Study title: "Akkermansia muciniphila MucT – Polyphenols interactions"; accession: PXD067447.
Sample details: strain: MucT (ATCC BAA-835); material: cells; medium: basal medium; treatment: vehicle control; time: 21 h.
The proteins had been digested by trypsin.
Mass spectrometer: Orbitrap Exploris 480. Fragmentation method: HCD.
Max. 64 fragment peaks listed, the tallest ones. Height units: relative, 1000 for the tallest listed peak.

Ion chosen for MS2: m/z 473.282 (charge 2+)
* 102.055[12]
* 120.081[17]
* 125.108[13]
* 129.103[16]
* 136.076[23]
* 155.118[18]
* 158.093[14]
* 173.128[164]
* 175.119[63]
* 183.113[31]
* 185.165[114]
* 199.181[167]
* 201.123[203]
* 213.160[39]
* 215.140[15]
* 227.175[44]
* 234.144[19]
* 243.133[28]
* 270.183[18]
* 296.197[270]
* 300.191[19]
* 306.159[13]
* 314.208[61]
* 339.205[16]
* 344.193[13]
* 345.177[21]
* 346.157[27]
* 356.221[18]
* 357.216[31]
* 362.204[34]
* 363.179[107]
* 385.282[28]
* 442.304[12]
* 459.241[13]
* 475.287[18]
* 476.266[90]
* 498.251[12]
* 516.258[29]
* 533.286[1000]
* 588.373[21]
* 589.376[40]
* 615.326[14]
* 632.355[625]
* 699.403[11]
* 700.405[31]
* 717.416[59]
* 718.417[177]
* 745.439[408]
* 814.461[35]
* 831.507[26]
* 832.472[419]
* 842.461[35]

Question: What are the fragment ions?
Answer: 175.12 [y1], 306.16 [y2], 363.18 [y3], 476.27 [y4], 533.29 [y5], 632.36 [y6], 745.44 [y7], 832.47 [y8], 201.12 [b2], 314.21 [b3], 158.09 [y1-NH3], 346.16 [y3-NH3], 459.24 [y4-NH3], 516.26 [y5-NH3], 615.33 [y6-NH3], 814.46 [y8-H2O], 183.11 [b2-H2O], 296.20 [b3-H2O], 173.13 [a2], 185.17 [internal-LV-CO], 213.16 [internal-LV], 270.18 [internal-LVG], 300.19 [internal-SLV], 357.22 [internal-SLVG]

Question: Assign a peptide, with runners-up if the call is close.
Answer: LSLVGIGMR
P(correct): 99%

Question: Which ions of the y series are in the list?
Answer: y1, y2, y3, y4, y5, y6, y7 and y8.

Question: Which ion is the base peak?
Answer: m/z 533.286 is y5: the last 5 residues (GIGMR), charge 1+.

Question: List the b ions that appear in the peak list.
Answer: b2 and b3.